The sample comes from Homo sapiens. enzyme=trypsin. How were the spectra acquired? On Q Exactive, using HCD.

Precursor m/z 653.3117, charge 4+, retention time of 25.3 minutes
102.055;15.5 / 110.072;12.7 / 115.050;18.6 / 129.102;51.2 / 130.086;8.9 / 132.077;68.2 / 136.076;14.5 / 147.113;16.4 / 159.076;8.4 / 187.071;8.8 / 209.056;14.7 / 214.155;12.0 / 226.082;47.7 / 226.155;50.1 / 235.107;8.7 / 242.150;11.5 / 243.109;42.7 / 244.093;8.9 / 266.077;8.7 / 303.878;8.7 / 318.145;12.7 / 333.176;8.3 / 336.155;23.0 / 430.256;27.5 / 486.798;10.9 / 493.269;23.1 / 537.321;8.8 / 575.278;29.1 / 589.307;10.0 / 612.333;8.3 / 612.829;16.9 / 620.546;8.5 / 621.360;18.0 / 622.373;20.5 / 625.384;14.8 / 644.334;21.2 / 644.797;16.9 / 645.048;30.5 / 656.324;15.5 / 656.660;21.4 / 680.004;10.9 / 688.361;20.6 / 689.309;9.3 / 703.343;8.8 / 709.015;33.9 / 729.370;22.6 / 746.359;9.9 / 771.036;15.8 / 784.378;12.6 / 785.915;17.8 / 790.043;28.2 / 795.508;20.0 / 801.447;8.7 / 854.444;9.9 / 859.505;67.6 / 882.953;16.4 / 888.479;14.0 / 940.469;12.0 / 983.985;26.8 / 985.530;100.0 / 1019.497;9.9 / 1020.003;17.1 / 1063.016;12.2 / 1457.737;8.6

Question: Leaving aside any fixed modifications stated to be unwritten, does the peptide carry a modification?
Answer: Yes, it is modified: carbamidomethylation on C14.

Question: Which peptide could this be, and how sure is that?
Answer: NQGGESASDGHISC[+57.0215]PKPSIIGNAGEK (confidence 99%)

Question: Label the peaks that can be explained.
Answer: 147.113: y1; 333.176: y3; 575.278: y6; 688.361: y7; 801.447: y8; 888.479: y9; 985.530: y10; 493.269: y10²⁺; 1457.737: y14; 729.370: y14²⁺; 785.915: y15²⁺; 854.444: y16²⁺; 882.953: y17²⁺; 940.469: y18²⁺; 983.985: y19²⁺; 656.324: y19³⁺; 1019.497: y20²⁺; 680.004: y20³⁺; 1063.016: y21²⁺; 709.015: y21³⁺; 771.036: y23³⁺; 790.043: y24³⁺; 243.109: b2; 129.102: y1-H2O; 130.086: y1-NH3; 226.082: b2-NH3; 115.050: internal-GG; 159.076: internal-SA; 187.071: internal-GE; 226.155: internal-PK; 244.093: internal-GGE; 102.055: imm. E; 110.072: imm. H; 656.660: y19³⁺+i; 1020.003: y20²⁺+i

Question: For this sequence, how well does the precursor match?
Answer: Taking 653.3108 as the calculated m/z, the error equals +1.4 ppm.

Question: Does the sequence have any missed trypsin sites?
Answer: No missed sites.

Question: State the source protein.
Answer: Filamin-A-interacting protein 1 (FILIP1, Q7Z7B0), residues 5 to 30.

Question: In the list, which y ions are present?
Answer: y1, y3, y6, y7, y8, y9, y10, y14, y15, y16, y17, y18, y19, y20, y21, y23 and y24.